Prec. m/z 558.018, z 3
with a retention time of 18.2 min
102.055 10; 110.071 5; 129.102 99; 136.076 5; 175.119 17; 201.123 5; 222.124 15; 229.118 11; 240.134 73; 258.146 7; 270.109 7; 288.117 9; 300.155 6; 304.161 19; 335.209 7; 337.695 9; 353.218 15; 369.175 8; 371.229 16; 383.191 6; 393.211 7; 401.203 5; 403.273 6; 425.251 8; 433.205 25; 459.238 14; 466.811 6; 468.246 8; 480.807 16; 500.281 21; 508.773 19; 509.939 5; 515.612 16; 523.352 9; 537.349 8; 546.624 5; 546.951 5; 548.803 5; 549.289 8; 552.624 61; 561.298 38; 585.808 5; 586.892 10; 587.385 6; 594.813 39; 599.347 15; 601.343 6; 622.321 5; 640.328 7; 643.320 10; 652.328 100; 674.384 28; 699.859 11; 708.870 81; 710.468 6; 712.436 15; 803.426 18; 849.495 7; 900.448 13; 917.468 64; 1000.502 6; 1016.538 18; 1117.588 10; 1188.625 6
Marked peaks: y1+ +R (175.119) | y2+ +E (304.161) | y4+ +PV (500.281) | y5+ +V (599.347) | y6+ +L (712.436) | y7+ +H (849.495) | y7++ (425.251) | b6+ (710.468) | b8++ +LH (480.807) | b9++ +L (537.349) | b10++ +V (586.892) | b7-H2O++ (403.273) | immonium E (102.055) | immonium H (110.071)
First choice: VRVVQKLHLVPVER
Chance of being right: 0.90
Alternatives: none
PTMs: none
Chemical formula: C76H134N24O18
Theoretical neutral mass: 1671.0308 Da
Share of listed intensity explained: 14%
Cleavages seen: 7 of 13
Precursor neutral mass: 1671.032 Da
Order not fixed by the main ion series: V1-K6, P11-V12
Further peaks fit a co-eluting peptide: EKIDATVNELKEER/3 at m/z 558.63, with b2+ (258.146) | b3+ (371.229) | y3+ (433.205) | y4+ (561.298) | y5+ (674.384) | y6+ (803.426) | y7+ (917.468) | y8+ (1016.538) | y9+ (1117.588) | y10+ (1188.625)

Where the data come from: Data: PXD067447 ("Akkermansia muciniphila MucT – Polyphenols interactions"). The specimen is from Akkermansia muciniphila ATCC BAA-835. The sample: strain: MucT (ATCC BAA-835); material: cells; medium: basal medium; treatment: vehicle control; time: 12 h. Cleaved with trypsin. Run on Orbitrap Exploris 480, fragmented with HCD.